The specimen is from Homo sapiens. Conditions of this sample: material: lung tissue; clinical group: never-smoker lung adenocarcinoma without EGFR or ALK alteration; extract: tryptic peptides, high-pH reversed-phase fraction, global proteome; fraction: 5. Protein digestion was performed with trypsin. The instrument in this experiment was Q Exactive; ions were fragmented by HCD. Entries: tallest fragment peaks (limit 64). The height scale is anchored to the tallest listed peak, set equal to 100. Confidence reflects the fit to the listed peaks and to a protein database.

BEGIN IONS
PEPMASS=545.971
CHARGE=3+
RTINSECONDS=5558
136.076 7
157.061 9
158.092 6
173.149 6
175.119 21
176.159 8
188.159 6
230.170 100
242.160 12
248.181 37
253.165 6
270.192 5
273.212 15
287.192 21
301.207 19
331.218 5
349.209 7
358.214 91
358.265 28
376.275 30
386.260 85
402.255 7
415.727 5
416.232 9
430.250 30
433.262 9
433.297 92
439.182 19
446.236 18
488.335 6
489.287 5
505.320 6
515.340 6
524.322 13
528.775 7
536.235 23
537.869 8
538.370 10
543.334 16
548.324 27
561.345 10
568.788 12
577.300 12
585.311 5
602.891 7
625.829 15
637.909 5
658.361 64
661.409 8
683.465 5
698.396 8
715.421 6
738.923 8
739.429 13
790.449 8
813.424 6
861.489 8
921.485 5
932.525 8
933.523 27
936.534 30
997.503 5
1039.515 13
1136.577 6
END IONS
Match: [TMT6plex]-GVPPPEDLRSPSR (confidence 99%)
Modifications: a TMT 6/10/11-plex tag on the N-terminus
Elemental formula: C68[13C]4H119N20[15N]O22
Backbone bonds with an ion: 8 of 12
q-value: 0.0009
From protein: Pleckstrin homology domain-containing family A member 6 (PLEKHA6, Q9Y2H5)
Protein positions: 327-339
Precursor neutral mass: 1634.891 Da
Explained peaks: y1-NH3 = 158.092, y1 = 175.119, intact tag = 230.170, b1 = 287.192, y6-H2O++ = 349.209, y6++ = 358.214, a2 = 358.265, b2 = 386.260, y7++ = 415.727, internal PPED = 439.182, y4 = 446.236, y9++ = 528.775, internal PPPED = 536.235, y10-NH3++ = 568.788, y10++ = 577.300, y5-NH3 = 585.311, y11++ = 625.829, y6-NH3 = 698.396, y6 = 715.421, y7-NH3 = 813.424, b7 = 921.485, y9-NH3 = 1039.515, y10-NH3 = 1136.577